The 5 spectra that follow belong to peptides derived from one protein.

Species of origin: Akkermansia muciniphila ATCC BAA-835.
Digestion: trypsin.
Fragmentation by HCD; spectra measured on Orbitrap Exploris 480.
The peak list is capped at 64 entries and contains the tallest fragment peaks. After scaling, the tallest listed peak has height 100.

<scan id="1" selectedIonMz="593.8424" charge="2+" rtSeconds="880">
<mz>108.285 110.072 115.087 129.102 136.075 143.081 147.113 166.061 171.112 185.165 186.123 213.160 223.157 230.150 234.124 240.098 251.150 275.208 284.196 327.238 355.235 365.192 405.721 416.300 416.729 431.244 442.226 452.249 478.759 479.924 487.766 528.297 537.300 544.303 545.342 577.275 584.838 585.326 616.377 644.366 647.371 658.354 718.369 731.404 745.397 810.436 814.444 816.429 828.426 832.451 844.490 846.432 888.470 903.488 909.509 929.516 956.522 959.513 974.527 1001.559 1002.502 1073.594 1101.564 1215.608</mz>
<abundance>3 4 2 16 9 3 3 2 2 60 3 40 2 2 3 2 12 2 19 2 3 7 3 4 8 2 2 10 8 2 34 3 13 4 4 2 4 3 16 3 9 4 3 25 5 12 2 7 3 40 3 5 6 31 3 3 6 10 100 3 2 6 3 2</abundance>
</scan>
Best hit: LVAATDAERLK
Certainty: 99%
Fragment matches: 115.087 = internal-AA-CO, 129.102 = y1-H2O, 143.081 = internal-AA, 147.113 = y1, 171.112 = internal-VA, 185.165 = a2, 213.160 = b2, 284.196 = b3, 327.238 = a4, 355.235 = b4, 416.300 = y3, 416.729 = y7 2+, 452.249 = y8 2+, 478.759 = y9-H2O 2+, 487.766 = y9 2+, 528.297 = y10-H2O 2+, 537.300 = y10 2+, 545.342 = y4, 584.838 = precursor-H2O 2+, 585.326 = precursor-NH3 2+, 616.377 = y5, 731.404 = y6, 814.444 = y7-H2O, 832.451 = y7, 903.488 = y8, 956.522 = y9-H2O, 974.527 = y9, 1073.594 = y10
Probably co-isolated: LHNPDYGKKPSEVVYGDVTKK [z=4] - 251.150 = b2, 275.208 = y2, 365.192 = b3, 577.275 = b5, 647.371 = y6, 810.436 = y7, 909.509 = y8

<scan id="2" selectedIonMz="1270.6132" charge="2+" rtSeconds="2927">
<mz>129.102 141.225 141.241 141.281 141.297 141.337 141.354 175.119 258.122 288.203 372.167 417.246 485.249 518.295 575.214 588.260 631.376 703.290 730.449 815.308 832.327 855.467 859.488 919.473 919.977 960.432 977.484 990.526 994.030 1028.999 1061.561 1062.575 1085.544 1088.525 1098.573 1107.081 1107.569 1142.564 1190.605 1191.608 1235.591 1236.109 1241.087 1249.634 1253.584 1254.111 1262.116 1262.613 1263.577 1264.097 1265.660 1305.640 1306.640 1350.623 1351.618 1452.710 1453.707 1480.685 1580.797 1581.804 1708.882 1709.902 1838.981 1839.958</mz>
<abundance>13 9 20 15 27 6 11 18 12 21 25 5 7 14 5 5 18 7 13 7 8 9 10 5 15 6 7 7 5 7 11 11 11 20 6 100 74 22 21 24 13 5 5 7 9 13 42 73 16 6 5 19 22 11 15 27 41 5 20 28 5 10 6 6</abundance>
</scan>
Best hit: AWNLCDEKKFDEAMEVLTELR
Certainty: 99%
Fragment matches: 175.119 = y1, 258.122 = b2, 288.203 = y2, 372.167 = b3, 417.246 = y3, 485.249 = b4, 518.295 = y4, 588.260 = b5, 631.376 = y5, 703.290 = b6, 730.449 = y6, 815.308 = b7-NH3, 832.327 = b7, 859.488 = y7, 919.473 = y15 2+, 960.432 = b8, 990.526 = y8, 1061.561 = y9, 1088.525 = b9, 1190.605 = y10, 1191.608 = y10 iso1, 1235.591 = b10, 1262.116 = precursor-NH3 2+, 1262.613 = precursor-NH3 2+ iso1, 1305.640 = y11, 1306.640 = y11 iso1, 1350.623 = b11, 1351.618 = b11 iso1, 1452.710 = y12, 1453.707 = y12 iso1, 1580.797 = y13, 1581.804 = y13 iso1, 1708.882 = y14

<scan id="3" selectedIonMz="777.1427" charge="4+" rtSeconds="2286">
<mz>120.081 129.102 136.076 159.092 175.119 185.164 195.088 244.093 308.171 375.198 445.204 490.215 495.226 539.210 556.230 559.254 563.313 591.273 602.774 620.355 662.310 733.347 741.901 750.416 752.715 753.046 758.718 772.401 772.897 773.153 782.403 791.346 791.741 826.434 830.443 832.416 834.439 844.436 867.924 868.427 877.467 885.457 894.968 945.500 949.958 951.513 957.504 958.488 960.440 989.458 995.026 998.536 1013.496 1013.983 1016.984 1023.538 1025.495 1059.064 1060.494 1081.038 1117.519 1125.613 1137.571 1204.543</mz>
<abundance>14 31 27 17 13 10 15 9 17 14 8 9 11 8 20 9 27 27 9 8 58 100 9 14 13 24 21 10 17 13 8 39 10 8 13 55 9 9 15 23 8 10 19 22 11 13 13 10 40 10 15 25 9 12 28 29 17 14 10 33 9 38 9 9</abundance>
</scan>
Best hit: GDRWFEPTAGSLEAMRDLKLVAATDAER
Certainty: 99%
Fragment matches: 120.081 = F immonium, 159.092 = W immonium, 175.119 = y1, 375.198 = y3, 495.226 = b8 2+, 559.254 = b10 2+, 591.273 = y5, 602.774 = b11 2+, 662.310 = b5, 733.347 = y7, 758.718 = b20 3+, 772.401 = y22 3+, 772.897 = precursor-NH3 4+, 773.153 = precursor-NH3 4+ iso1, 791.346 = b6, 791.741 = b21 3+, 830.443 = y15 2+, 832.416 = y8, 894.968 = y16 2+, 945.500 = y9, 951.513 = y17 2+, 960.440 = b17 2+, 989.458 = b8, 995.026 = y18 2+, 1016.984 = b18 2+, 1023.538 = y19 2+, 1059.064 = y20 2+, 1060.494 = b9, 1081.038 = b19 2+, 1117.519 = b10, 1137.571 = b20 2+, 1204.543 = b11

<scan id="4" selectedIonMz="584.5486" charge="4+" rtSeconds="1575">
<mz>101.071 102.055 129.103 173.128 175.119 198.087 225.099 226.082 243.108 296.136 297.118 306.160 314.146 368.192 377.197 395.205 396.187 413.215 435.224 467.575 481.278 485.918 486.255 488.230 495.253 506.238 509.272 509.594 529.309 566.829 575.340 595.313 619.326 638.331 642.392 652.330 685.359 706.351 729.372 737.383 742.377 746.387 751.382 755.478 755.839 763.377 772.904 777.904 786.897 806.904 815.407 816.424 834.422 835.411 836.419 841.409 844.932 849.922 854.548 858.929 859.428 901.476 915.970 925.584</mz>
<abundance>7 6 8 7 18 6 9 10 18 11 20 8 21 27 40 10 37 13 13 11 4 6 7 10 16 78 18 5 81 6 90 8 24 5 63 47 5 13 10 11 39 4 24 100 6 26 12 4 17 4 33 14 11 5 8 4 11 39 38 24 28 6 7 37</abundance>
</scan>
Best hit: VKERGDRWFEPTAGSLEAMR
Certainty: 99%
Fragment matches: 102.055 = E immonium, 175.119 = y1, 306.160 = y2, 377.197 = y3, 435.224 = b10 3+, 467.575 = b11 3+, 488.230 = y4-H2O, 506.238 = y4, 619.326 = y5, 652.330 = b10 2+, 685.359 = b6, 706.351 = y6, 742.377 = b12-H2O 2+, 751.382 = b12 2+, 763.377 = y7, 777.904 = b13-H2O 2+, 786.897 = b13 2+, 806.904 = b14-NH3 2+, 815.407 = b14 2+, 834.422 = y8, 849.922 = b15-H2O 2+, 858.929 = b15 2+, 859.428 = b15 2+ iso1

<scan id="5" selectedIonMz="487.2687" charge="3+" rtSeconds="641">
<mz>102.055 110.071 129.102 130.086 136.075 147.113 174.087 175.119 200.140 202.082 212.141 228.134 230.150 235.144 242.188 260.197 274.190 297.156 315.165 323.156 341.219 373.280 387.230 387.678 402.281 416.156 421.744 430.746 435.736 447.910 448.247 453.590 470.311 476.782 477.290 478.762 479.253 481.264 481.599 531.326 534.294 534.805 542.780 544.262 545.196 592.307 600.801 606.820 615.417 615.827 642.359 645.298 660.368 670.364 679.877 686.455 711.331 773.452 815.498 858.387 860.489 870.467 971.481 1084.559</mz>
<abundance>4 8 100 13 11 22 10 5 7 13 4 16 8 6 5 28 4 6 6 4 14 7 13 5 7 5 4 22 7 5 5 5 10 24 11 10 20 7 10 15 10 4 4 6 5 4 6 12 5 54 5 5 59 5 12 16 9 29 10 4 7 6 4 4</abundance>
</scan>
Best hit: TKYDHEANKLLK
Certainty: 99%
Fragment matches: 102.055 = E immonium, 110.071 = H immonium, 129.102 = y1-H2O, 130.086 = y1-NH3, 136.075 = Y immonium, 147.113 = y1, 212.141 = b2-H2O, 230.150 = b2, 242.188 = y2-H2O, 260.197 = y2, 323.156 = b5 2+, 373.280 = y3, 387.678 = b6 2+, 416.156 = internal-YDH, 476.782 = y8 2+, 481.264 = precursor-H2O 3+, 481.599 = precursor-H2O 3+ iso1, 534.294 = y9 2+, 544.262 = b9 2+, 545.196 = internal-YDHE, 600.801 = b10 2+, 606.820 = y10-H2O 2+, 615.417 = y5, 615.827 = y10 2+, 645.298 = b5, 679.877 = y11 2+, 686.455 = y6, 815.498 = y7

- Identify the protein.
  Uncharacterized protein (Amuc_1473, B2UL22).

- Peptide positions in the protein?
  TKYDHEANKLLK (153-164), VKERGDRWFEPTAGSLEAMR (280-299), GDRWFEPTAGSLEAMRDLKLVAATDAER (284-311), LVAATDAERLK (303-313), AWNLCDEKKFDEAMEVLTELR (329-349).

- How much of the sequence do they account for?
  Coverage: 67 of 408 residues, 16%.